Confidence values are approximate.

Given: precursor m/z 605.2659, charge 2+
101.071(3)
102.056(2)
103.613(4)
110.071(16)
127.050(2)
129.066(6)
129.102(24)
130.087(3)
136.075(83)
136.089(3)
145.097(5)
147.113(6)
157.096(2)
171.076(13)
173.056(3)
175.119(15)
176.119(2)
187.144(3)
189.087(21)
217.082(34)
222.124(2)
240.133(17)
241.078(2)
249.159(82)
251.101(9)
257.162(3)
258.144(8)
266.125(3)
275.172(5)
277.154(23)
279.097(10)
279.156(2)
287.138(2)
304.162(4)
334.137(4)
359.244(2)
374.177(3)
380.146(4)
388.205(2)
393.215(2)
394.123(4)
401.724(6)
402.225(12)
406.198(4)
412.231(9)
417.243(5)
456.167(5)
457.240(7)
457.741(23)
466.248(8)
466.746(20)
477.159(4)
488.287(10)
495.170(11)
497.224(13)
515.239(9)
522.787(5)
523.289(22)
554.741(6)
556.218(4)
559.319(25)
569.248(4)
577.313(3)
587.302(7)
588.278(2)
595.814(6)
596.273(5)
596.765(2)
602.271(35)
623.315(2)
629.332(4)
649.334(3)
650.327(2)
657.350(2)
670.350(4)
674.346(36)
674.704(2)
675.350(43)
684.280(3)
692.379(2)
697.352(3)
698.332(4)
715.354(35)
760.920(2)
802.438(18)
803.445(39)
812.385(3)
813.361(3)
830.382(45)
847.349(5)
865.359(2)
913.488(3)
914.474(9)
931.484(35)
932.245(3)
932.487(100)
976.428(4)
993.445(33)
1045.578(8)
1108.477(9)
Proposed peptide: TDYDLSCHQK
Posterior probability: 0.99
Mass error: +3.4 ppm; Matched intensity: 37%; Bonds covered: 9 of 9; Source protein: glycine--tRNA ligase (Amuc_1774, B2UMN6); Location: 349-358; Residues whose order the peaks leave open: none
Fragment ions:
m/z 101.071: Q immonium
m/z 110.071: H immonium
m/z 129.102: y1-H2O
m/z 130.087: y1-NH3
m/z 136.075: Y immonium
m/z 147.113: y1
m/z 189.087: a2
m/z 217.082: b2
m/z 257.162: y2-H2O
m/z 258.144: y2-NH3
m/z 275.172: y2
m/z 380.146: b3
m/z 394.123: DYD internal
m/z 412.231: y3
m/z 456.167: SCHQ internal
m/z 477.159: b4-H2O
m/z 495.170: b4
m/z 497.224: y8 2+
m/z 515.239: y4
m/z 554.741: y9 2+
m/z 602.271: y5
m/z 698.332: y6-NH3
m/z 715.354: y6
m/z 813.361: y7-NH3
m/z 830.382: y7
m/z 976.428: y8-NH3
m/z 993.445: y8
m/z 1108.477: y9
Probable co-eluting peptide: YIEKDAALER (2+), giving y1 175.119, b2 277.154, y2 304.162, b3 406.198, y3 417.243, y5 559.319, y6 674.346, y7 802.438, y8 931.484

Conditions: Sample species: Akkermansia muciniphila ATCC BAA-835. Proteins were cut into peptides with trypsin. The peptide ions were fragmented by HCD; the mass spectrometer was Orbitrap Exploris 480.